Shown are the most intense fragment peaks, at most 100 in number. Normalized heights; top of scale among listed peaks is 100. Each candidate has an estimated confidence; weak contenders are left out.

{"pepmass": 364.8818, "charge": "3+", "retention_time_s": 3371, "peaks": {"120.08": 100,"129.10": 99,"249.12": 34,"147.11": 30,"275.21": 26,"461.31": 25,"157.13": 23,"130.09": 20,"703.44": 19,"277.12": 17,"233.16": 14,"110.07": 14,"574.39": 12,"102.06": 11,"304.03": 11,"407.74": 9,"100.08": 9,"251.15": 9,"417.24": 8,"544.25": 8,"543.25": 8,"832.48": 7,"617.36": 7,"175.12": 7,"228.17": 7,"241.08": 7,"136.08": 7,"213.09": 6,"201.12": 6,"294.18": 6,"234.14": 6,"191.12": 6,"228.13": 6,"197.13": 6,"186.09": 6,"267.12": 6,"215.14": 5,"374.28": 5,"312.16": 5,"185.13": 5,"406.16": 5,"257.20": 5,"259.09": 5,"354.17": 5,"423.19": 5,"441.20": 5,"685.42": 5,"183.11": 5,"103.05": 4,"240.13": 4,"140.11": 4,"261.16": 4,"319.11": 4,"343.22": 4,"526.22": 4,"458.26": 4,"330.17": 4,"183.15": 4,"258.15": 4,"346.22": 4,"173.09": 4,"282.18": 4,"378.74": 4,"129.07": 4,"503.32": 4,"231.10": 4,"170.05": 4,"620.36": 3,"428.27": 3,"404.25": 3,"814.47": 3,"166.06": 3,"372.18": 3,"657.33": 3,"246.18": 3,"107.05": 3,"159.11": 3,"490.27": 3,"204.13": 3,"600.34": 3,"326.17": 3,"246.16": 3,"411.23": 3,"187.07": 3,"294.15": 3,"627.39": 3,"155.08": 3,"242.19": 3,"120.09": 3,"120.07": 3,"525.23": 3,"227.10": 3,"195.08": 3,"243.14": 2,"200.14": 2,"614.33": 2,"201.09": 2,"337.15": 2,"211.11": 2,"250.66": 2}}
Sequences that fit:
  IFEEISVKK: confident
Elemental formula: C51H85N11O15 | Theoretical neutral mass: 1091.6227 Da | Precursor mass error: +0.8 ppm | Explained intensity: 51% | Backbone bonds with an ion: 8 of 8 | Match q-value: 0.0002 | Protein match: ATP synthase subunit alpha (atpA, A0AAI8MN17) | Residues the ladder does not order: none
Identified fragments:
147.11	y1
275.21	y2
374.28	y3
461.31	y4
574.39	y5
703.44	y6
832.48	y7
490.27	y8^2
261.16	b2
129.10	y1-H2O
130.09	y1-NH3
257.20	y2-H2O
685.42	y6-H2O
343.22	y6-H2O^2
814.47	y7-H2O
407.74	y7-H2O^2
614.33	b5-H2O
233.16	a2
312.16	int EIS-H2O
330.17	int EIS
406.16	int FEE
102.06	imm E
120.08	imm F
Probable second peptide in the scan: LGGVIGSK, charge 2, m/z 365.73; its peaks: b3 228.13, y2 234.14, y4 404.25, y5 503.32, y7 617.36

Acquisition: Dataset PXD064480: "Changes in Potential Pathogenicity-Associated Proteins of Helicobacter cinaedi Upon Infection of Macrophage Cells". This one is from Helicobacter cinaedi CCUG 18818 = ATCC BAA-847. The sample: strain: ATCC BAA-847. The proteins were cleaved with trypsin. MS/MS acquired on Q Exactive HF.